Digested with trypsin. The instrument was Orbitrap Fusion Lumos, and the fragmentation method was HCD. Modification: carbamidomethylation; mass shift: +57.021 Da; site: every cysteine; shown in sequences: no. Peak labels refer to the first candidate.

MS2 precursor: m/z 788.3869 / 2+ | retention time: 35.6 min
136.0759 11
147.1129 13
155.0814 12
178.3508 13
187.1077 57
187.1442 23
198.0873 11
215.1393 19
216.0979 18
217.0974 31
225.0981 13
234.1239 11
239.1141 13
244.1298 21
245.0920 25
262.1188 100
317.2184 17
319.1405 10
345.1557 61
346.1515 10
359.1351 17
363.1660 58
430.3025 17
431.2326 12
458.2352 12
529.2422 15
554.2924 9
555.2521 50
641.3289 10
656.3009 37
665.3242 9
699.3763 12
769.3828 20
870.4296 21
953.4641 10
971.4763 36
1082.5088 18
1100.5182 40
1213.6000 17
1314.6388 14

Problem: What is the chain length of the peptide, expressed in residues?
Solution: It contains 15 residues.

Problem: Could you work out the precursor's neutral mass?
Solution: Neutral mass: 1574.759 Da; formula: (m/z − 1.00728) × 2.

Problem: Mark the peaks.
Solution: 262.1188 = b2 | 345.1557 = b3-18 | 363.1660 = b3 | 187.1077 = y2 | 555.2521 = y6 | 1100.5182 = y11 | 656.3009 = y7 | 971.4763 = y10 | 245.0920 = b2-17 | 187.1442 = int TL-28 | 870.4296 = y9 | 244.1298 = y3 | 769.3828 = y8 | 215.1393 = int TL | 216.0979 = int NT | 1082.5088 = y11-18 | 1213.6000 = y12 | 1314.6388 = y13 | 225.0981 = int HS | 239.1141 = int TH | 458.2352 = b4-18 | 155.0814 = int GP | 198.0873 = int NT-18 | 234.1239 = a2 | 953.4641 = y10-18

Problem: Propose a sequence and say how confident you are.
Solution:
#1 FNTLETTLTHSSGPA 99%

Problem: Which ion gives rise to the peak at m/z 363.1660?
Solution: That peak, m/z 363.1660, is b3: the first 3 residues (FNT), charge 1+.

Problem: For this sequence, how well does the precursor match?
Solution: The calculated m/z equals 788.3861; accordingly, the error equals +1.0 ppm.